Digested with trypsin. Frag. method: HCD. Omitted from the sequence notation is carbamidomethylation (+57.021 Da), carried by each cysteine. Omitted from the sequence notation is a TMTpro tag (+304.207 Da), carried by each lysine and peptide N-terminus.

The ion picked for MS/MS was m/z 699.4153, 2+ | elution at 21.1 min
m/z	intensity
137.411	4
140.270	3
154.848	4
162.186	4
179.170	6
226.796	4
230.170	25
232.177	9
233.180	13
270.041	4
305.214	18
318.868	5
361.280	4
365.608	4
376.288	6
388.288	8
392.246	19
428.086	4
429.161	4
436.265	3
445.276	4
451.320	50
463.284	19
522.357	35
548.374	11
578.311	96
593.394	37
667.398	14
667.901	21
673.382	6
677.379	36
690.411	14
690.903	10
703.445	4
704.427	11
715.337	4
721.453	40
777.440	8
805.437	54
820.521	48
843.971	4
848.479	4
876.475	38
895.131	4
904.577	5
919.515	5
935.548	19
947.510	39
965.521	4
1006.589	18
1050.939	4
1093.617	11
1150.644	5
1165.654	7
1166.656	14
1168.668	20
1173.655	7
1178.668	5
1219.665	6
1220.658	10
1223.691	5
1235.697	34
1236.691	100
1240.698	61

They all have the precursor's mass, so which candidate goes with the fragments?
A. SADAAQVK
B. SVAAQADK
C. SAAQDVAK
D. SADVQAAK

D
The counts of b and y ions that match are 8 for A, 4 for B, 8 for C and 14 for D.

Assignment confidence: high
Identified fragments: 451.320 -> y1 +K, 522.357 -> y2 +A, 593.394 -> y3 +A, 721.453 -> y4 +Q, 820.521 -> y5 +V, 935.548 -> y6 +D, 1006.589 -> y7 +A, 392.246 -> b1 +S, 463.284 -> b2 +A, 578.311 -> b3 +D, 677.379 -> b4 +V, 805.437 -> b5 +Q, 876.475 -> b6 +A, 947.510 -> b7 +A, 703.445 -> y4-H2O, 704.427 -> y4-NH3, 445.276 -> b2-H2O, 777.440 -> a5, 848.479 -> a6, 919.515 -> a7, 690.411 -> prec-H2O 2+, 690.903 -> prec-NH3 2+, 305.214 -> tag ion